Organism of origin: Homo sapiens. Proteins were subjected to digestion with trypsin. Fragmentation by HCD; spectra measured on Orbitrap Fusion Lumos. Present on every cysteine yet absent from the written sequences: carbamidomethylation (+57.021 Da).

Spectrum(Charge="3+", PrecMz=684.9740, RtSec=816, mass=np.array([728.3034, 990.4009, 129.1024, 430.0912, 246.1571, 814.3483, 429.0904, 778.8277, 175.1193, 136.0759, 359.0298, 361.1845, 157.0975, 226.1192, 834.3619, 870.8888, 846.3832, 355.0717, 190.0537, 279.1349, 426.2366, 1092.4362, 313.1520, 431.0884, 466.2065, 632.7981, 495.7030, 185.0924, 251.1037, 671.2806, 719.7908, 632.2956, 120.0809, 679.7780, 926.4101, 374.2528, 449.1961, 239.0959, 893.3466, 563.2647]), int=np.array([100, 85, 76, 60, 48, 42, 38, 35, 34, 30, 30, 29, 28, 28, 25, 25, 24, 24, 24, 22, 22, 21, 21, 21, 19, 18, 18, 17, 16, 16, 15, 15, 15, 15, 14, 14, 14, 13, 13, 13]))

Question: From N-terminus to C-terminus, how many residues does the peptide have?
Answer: It has 19 residues.

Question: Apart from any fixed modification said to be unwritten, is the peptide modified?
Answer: No, there is none to report.

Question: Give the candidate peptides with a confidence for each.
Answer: SPQLATPGSSHPGEEECRN (0.99)

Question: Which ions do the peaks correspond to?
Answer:
y3	449.1961
y7	893.3466
y8	990.4009
y8++	495.7030
y12++	679.7780
y13++	728.3034
y14++	778.8277
y15++	814.3483
y16++	870.8888
b2	185.0924
b3	313.1520
b4	426.2366
y13-NH3++	719.7908
y17-NH3++	926.4101
a2	157.0975
int(PQ)	226.1192
int(PGSSH)	466.2065

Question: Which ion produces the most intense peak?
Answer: That peak, m/z 728.3034, is y13++: the last 13 residues (PGSSHPGEEECRN), charge 2+.